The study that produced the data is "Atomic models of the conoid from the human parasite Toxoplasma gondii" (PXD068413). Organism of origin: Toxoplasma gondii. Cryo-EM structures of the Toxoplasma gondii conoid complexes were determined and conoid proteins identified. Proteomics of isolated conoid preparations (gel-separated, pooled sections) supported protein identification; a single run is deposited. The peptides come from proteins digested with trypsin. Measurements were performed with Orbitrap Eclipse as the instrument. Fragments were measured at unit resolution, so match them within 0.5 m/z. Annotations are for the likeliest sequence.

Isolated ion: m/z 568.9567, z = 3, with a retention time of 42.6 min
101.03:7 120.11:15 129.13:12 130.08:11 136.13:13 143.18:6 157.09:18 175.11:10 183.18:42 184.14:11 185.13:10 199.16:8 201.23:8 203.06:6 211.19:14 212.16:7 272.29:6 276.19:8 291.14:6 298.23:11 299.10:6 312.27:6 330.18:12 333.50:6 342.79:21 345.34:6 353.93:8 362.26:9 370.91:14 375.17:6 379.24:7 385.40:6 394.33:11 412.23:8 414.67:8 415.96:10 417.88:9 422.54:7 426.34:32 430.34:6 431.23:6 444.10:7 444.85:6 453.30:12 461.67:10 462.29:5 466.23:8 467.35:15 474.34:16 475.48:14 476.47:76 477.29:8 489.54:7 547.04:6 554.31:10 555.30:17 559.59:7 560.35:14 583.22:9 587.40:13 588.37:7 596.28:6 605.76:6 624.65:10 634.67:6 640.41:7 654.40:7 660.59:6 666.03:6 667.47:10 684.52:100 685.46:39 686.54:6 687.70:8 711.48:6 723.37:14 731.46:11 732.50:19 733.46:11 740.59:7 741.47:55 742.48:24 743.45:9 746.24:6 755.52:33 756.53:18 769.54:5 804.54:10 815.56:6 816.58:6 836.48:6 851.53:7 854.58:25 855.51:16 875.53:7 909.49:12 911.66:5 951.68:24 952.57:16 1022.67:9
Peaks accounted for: 175.11 [y1 +R]; 272.29 [y2 +P]; 474.34 [y4 +TT]; 587.40 [y5 +L]; 684.52 [y6 +P]; 342.79 [y6²⁺]; 755.52 [y7 +A]; 854.58 [y8 +V]; 276.19 [b2 +M[+15.9949]K]; 723.37 [b5 +NWM[+15.9949]]; 851.53 [b6 +Q]; 426.34 [b6²⁺]; 120.11 [a1]; 362.26 [a3 or b5²⁺]; 685.46 [y6 isotope]; 756.53 [y7 isotope]; 855.51 [y8 isotope]
Possible identities:
#1 M[+15.9949]KNWM[+15.9949]QVAPLTTPR, probability 99%
PTMs: oxidation on M1 and oxidation on M5
Elemental formula: C74H121N21O21S2
Theoretical neutral mass: 1703.8487 Da
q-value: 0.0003
Protein: Kelch repeat and K+ channel tetramerisation domain containing protein (TGME49_262150, S8F4L7)
Protein positions: 654-667
Species: Toxoplasma gondii
Precursor neutral mass: 1703.848 Da
Order taken from the database: M1-K2, N3-M5